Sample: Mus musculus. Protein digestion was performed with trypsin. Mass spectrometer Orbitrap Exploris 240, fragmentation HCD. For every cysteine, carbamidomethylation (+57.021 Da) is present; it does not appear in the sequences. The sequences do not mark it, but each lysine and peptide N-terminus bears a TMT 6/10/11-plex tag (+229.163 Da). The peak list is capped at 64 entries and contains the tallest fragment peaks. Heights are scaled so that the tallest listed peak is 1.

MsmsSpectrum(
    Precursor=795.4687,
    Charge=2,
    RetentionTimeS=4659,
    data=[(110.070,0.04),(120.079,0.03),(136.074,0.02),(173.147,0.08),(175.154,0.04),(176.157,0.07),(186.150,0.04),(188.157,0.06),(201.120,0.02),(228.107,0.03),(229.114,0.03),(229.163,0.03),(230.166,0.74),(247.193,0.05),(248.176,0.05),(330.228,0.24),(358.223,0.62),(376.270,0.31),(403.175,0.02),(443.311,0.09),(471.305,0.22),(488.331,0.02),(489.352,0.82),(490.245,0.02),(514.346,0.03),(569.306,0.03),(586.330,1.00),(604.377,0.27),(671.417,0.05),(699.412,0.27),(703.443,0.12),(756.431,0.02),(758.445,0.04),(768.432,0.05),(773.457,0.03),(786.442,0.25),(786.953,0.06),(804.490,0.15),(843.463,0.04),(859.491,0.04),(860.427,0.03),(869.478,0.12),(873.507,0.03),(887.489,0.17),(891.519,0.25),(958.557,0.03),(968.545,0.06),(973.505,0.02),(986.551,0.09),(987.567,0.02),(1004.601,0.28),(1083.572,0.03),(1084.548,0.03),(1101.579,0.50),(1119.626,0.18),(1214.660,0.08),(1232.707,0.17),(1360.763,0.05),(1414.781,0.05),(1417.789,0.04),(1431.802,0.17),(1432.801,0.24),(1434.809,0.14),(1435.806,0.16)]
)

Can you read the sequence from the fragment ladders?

From precursor m/z 795.4687 and charge 2+, the neutral mass comes to 1588.923 Da.

y ladder, read from the C-terminal end, beginning with water plus a proton (19.018):
y1 376.270: +357.252 = K(+229.16)
y2 489.352: +113.082 = L/I
y3 604.377: +115.025 = D
y4 703.443: +99.066 = V
y5 804.490: +101.047 = T
y6 891.519: +87.029 = S
y7 1004.601: +113.082 = L/I
y8 1119.626: +115.025 = D
y9 1232.707: +113.081 = L/I
Difference between MH+ and the last y ion: 357.22 = Q with the terminal +229.16

Start at 1.007 (a proton) and follow the b series from the N-terminus:
b1 358.223: +357.216 = Q with the terminal +229.16
b2 471.305: +113.082 = L/I
b3 586.330: +115.025 = D
b4 699.412: +113.082 = L/I
b5 786.442: +87.030 = S
b6 887.489: +101.047 = T
b7 986.551: +99.062 = V
b8 1101.579: +115.028 = D
b9 1214.660: +113.081 = L/I
Last b ion to MH+ minus water: 357.26 = K(+229.16)

The matched sequence, QIDLSTVDLK, has a theoretical mass of 1588.944 Da. Telling L from I takes more than these masses.

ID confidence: secure
Marked peaks:
- 201.120: int LS
- 229.114: int ID
- 230.166: tag ion
- 330.228: a1
- 358.223: b1
- 376.270: y1
- 403.175: int STVD
- 443.311: a2
- 471.305: b2
- 489.352: y2
- 569.306: b3-NH3
- 586.330: b3
- 604.377: y3
- 671.417: a4
- 699.412: b4
- 703.443: y4
- 758.445: a5
- 768.432: b5-H2O
- 786.442: b5
- 786.953: precursor-NH3^2
- 804.490: y5
- 859.491: a6
- 869.478: b6-H2O
- 873.507: y6-H2O
- 887.489: b6
- 891.519: y6
- 958.557: a7
- 968.545: b7-H2O
- 986.551: b7
- 987.567: y7-NH3
- 1004.601: y7
- 1083.572: b8-H2O
- 1084.548: b8-NH3
- 1101.579: b8
- 1119.626: y8
- 1214.660: b9
- 1232.707: y9